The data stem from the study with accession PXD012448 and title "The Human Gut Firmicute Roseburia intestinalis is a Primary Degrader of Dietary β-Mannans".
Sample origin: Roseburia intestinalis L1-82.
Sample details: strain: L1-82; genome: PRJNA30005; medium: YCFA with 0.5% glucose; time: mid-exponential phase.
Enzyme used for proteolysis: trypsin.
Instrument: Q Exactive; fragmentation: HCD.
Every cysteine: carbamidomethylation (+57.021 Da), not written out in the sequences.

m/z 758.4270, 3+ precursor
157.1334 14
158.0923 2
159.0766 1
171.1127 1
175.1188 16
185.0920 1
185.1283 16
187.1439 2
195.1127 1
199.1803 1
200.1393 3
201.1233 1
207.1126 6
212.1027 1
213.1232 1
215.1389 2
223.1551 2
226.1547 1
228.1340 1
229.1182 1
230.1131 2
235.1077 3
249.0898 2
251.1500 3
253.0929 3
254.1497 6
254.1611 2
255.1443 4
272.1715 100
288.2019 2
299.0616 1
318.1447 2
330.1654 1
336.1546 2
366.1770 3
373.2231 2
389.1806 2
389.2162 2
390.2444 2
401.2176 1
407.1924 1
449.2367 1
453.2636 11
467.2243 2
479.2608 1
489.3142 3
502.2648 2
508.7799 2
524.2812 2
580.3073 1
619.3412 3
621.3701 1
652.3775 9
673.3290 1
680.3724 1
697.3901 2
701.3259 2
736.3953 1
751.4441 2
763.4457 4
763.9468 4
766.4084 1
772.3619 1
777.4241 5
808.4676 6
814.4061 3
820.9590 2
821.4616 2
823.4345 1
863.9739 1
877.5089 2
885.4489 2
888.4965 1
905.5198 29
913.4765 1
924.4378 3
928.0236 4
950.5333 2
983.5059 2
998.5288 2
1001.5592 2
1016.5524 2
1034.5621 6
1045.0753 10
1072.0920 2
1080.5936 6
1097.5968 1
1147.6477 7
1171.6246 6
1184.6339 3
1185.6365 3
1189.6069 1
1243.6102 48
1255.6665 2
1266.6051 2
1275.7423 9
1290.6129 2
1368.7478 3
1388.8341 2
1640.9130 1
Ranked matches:
  IASFTIDHIKLEPGVYVSRK	99%
Elemental formula: C105H169N27O29; Calculated monoisotopic mass: 2272.2580 Da; Mass error: +0.5 ppm; Intensity explained: 41%; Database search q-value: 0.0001; Species: Roseburia intestinalis; Observed mass: 2272.259 Da
Identified fragments: a2 = 157.1334 | b2 = 185.1283 | b3-H2O = 254.1497 | internal SFT-H2O = 318.1447 | internal TID = 330.1654 | internal SFT = 336.1546 | internal IDH = 366.1770 | y3-NH3 = 373.2231 | y3 = 390.2444 | b4-H2O = 401.2176 | internal ASFT = 407.1924 | internal SFTI = 449.2367 | y8^2 = 453.2636 | internal TIDH = 467.2243 | internal IDHI = 479.2608 | y4 = 489.3142 | b5-H2O = 502.2648 | y9-H2O^2 = 508.7799 | y5 = 652.3775 | y6 = 751.4441 | y13^2 = 763.4457 | y13^2 13C = 763.9468 | y7 = 808.4676 | y14^2 = 820.9590 | y14^2 13C = 821.4616 | y15^2 = 877.5089 | b8 = 885.4489 | y8-NH3 = 888.4965 | y8 = 905.5198 | y16^2 = 928.0236 | b9 = 998.5288 | y17^2 = 1001.5592 | y9-H2O = 1016.5524 | y9 = 1034.5621 | y18^2 = 1045.0753 | y19^2 = 1080.5936 | y10 = 1147.6477 | y11 = 1275.7423 | b12 = 1368.7478 | y12 = 1388.8341 | y14 = 1640.9130